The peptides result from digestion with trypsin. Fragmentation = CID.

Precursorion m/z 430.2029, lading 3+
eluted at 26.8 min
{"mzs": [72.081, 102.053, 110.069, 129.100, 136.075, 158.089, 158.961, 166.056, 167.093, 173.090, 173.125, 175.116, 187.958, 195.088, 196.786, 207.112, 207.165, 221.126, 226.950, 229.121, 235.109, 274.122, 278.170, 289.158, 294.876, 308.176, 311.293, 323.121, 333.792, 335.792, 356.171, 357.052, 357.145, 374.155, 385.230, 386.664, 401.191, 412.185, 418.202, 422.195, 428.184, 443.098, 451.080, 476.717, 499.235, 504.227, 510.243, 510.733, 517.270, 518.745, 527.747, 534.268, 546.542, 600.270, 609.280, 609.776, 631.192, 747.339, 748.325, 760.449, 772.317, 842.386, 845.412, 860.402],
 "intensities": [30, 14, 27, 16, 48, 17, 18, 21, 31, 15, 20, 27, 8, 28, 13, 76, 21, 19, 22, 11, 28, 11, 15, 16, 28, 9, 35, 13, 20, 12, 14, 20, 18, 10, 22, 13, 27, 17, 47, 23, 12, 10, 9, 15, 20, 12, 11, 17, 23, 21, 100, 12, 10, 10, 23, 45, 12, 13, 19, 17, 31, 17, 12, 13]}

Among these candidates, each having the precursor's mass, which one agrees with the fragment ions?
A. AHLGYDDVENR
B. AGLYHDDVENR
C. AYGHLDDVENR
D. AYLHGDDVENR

C; AYGHLDDVENR. Matched b and y ions per candidate: 8 for A, 8 for B, 12 for C and 10 for D.

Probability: 0.99
Peak annotations: 72.08 -> imm. V | 102.05 -> imm. E | 110.07 -> imm. H | 136.08 -> imm. Y | 158.09 -> y1-NH3 | 167.09 -> int GH-CO | 175.12 -> y1 | 195.09 -> int GH | 207.11 -> a2 | 235.11 -> b2 | 274.12 -> b3-H2O | 289.16 -> y2 | 386.66 -> b7++ | 418.20 -> y3 | 422.20 -> y7-NH3++ | 499.24 -> y8++ | 517.27 -> y4 | 518.75 -> y9-H2O++ | 527.75 -> y9++ | 600.27 -> y10-H2O++ | 609.28 -> y10++ | 747.34 -> y6 | 772.32 -> b7 | 842.39 -> y7-H2O | 860.40 -> y7